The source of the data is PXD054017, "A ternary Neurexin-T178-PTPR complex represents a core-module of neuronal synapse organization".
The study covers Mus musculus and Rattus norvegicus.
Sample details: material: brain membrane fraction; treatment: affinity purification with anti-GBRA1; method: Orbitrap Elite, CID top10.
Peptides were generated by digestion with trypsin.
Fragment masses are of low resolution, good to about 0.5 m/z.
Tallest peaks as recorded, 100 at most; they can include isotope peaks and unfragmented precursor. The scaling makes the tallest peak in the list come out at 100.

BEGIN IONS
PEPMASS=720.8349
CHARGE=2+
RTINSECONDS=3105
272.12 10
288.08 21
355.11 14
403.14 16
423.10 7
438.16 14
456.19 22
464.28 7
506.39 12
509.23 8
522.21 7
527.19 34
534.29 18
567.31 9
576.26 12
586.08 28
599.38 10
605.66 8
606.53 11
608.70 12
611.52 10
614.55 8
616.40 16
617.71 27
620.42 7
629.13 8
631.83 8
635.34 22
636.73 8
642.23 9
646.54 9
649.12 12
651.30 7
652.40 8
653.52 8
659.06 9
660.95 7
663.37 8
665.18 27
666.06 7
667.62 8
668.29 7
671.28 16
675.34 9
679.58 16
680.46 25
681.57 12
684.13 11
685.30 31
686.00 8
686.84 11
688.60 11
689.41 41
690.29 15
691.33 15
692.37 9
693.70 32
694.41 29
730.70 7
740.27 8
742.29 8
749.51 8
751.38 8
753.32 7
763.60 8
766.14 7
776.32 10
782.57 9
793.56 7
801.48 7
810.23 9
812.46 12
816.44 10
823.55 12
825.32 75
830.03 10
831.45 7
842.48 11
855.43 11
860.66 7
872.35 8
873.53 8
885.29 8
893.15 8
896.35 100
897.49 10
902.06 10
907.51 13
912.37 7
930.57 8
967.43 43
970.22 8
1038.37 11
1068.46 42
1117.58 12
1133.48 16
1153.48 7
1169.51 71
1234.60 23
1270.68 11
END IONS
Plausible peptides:
- (+57.02)-ITTTAAC(+57.02)MMDLR | 80%
- anything else | 20%
Measured neutral mass: 1439.655 Da
Annotation:
y2 288.08
y3 403.14
y4 534.29
y5 665.18
y6 825.32
y7 896.35
y8 967.43
y9 1068.46
y10 1169.51
y11 1270.68
b2 272.12
b6 616.40
b7 776.32
b8 907.51
b9 1038.37
b10 1153.48
b3-18 355.11
b4-18 456.19
b5-18 527.19
y5 isotope 666.06
y7 isotope 897.49